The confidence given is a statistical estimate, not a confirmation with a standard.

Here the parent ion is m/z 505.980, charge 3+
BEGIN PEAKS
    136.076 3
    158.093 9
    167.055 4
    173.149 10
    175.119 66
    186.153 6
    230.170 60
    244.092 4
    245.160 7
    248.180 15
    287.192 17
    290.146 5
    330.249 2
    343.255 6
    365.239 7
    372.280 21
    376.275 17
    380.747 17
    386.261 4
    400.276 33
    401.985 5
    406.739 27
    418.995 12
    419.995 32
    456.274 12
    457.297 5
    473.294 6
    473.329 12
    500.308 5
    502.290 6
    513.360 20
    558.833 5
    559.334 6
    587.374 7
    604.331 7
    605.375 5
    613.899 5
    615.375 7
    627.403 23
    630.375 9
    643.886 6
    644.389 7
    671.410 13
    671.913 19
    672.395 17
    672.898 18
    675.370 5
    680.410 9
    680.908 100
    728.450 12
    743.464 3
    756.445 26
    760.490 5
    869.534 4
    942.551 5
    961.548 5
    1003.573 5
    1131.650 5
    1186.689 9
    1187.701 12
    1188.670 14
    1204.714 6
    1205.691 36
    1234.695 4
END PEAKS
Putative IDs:
#1 [+229.1629]-GILNEIK[+229.1629]DR: very high
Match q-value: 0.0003
Species: Homo sapiens
Measured neutral mass: 1514.918 Da
Marked peaks:
158.093	y1-17
175.119	y1
230.170	cleaved tag
287.192	b1
290.146	y2
372.280	a2
380.747	y4^2
400.276	b2
500.308	precursor-17^3
502.290	y6^2
513.360	b3
558.833	y7^2
559.334	y7^2 13C
613.899	b7^2
615.375	y8^2
627.403	b4
630.375	y3-17
671.410	b8^2
671.913	b8^2 13C
728.450	a5
743.464	y4-17
756.445	b5
760.490	y4
869.534	b6
1003.573	y6

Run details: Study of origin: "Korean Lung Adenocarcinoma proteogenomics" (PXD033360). The sample analysed here came from Homo sapiens. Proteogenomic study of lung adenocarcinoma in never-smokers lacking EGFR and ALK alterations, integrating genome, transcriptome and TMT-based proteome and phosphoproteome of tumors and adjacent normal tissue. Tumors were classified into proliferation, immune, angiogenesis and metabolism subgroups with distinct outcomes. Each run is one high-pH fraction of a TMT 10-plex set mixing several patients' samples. Experimental condition: material: lung tissue; clinical group: never-smoker lung adenocarcinoma without EGFR or ALK alteration; extract: tryptic peptides, high-pH reversed-phase fraction, global proteome; fraction: 12. The protease here was trypsin. Peptides were fragmented with HCD and the spectra were recorded on Q Exactive.